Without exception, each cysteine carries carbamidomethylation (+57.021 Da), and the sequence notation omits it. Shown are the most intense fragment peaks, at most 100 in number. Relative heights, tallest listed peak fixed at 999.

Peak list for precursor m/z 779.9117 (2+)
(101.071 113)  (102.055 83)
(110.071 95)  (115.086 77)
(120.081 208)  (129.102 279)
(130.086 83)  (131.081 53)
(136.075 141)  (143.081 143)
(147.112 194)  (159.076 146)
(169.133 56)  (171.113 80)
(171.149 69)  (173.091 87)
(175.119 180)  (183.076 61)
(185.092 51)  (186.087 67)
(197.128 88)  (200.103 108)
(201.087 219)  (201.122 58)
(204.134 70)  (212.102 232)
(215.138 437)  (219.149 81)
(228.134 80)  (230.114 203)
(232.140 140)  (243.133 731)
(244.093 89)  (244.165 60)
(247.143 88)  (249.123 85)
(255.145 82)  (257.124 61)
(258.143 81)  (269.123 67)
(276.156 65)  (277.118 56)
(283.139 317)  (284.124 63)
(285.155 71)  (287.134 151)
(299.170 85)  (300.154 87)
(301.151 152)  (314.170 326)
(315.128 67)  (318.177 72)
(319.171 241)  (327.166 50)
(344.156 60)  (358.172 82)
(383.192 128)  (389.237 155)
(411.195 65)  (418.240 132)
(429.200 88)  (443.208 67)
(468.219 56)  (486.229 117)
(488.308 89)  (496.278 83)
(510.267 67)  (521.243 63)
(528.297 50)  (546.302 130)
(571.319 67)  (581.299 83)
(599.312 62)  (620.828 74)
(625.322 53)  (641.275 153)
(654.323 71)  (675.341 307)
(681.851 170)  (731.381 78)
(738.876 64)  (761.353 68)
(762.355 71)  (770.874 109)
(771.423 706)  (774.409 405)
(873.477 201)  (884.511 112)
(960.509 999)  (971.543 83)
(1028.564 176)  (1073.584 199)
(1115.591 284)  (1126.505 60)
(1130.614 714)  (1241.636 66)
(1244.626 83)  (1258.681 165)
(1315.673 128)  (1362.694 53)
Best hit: AASAQGISVVEQVSGR
P(correct): 0.99
Modifications: none | Theoretical neutral mass: 1557.8111 Da | Neutral mass: 1557.809 Da | Termini: one end was not made by the enzyme
Peak annotations: 960.51 [y_9]; 1130.61 [y_11]; 774.41 [y_7]; 283.14 [b_4-18]; 675.34 [y_6]; 319.17 [y_3]; 212.10 [b_3-18]; 230.11 [b_3]; 873.48 [y_8]; 1073.58 [y_10]; 175.12 [y_1]; 1258.68 [y_12]; 301.15 [b_4]; 287.13 [int. SAQ]; 143.08 [b_2]; 232.14 [y_2]; 418.24 [y_4]; 546.30 [y_5]; 486.23 [b_6]; 101.07 [immonium Q]; 299.17 [int. QGI]; 581.30 [b_7-18]; 102.06 [immonium E]; 358.17 [int. ASAQ]; 258.14 [int. GIS]; 115.09 [a_2]; 269.12 [int. SAQ-18]; 571.32 [a_7]; 1241.64 [y_12-17]; 411.20 [b_5-18]; 599.31 [b_7]; 257.12 [int. AQG]; 344.16 [int. SAQG]; 468.22 [b_6-18]

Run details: Biological source: Arabidopsis thaliana. Experimental condition: material: anthers; time: flower stage 12-15; genotype: QQS overexpression (35S:QQS-Flag); extract: anti-FLAG immunoprecipitation. The peptides result from digestion with trypsin. Measured on LTQ (HCD).